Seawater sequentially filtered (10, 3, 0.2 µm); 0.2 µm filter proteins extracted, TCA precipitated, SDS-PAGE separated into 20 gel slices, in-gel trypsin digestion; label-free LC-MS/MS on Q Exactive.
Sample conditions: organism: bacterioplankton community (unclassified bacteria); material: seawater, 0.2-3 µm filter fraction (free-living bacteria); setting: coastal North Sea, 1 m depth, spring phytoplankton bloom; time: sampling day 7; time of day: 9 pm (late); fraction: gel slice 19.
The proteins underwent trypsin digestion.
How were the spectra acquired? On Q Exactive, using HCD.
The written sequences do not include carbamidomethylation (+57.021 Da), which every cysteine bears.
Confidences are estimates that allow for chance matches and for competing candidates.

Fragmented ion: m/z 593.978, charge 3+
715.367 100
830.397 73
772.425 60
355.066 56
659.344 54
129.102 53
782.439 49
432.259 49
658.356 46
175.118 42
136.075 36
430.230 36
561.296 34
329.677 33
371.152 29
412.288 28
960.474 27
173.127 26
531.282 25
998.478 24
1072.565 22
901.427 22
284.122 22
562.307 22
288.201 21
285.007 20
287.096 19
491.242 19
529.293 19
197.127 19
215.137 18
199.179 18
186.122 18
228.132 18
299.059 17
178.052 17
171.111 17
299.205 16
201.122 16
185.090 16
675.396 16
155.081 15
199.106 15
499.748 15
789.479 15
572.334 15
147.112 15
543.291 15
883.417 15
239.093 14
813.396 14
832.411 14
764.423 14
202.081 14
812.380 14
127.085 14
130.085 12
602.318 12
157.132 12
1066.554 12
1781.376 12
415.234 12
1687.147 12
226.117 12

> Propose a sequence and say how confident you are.
GKLLGPTDPADGPEGSIR [99%]

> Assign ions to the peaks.
127.085 internal-GP-CO
155.081 internal-GP
171.111 internal-LG
173.127 internal-SI-CO
175.118 y1
186.122 b2
199.106 internal-PT
201.122 internal-SI
284.122 internal-DPA
288.201 y2
299.205 b3
329.677 y6++
371.152 internal-GPTD
412.288 b4
415.234 y4-NH3
432.259 y4
499.748 y10++
543.291 y5-H2O
561.296 y5
658.356 y6
715.367 y7
764.423 b8-H2O
782.439 b8
812.380 y8-H2O
830.397 y8
883.417 y9-H2O
901.427 y9
998.478 y10

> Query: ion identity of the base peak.
The peak at m/z 715.367 comes from y7, that is, the last 7 residues (GPEGSIR), charge 1+.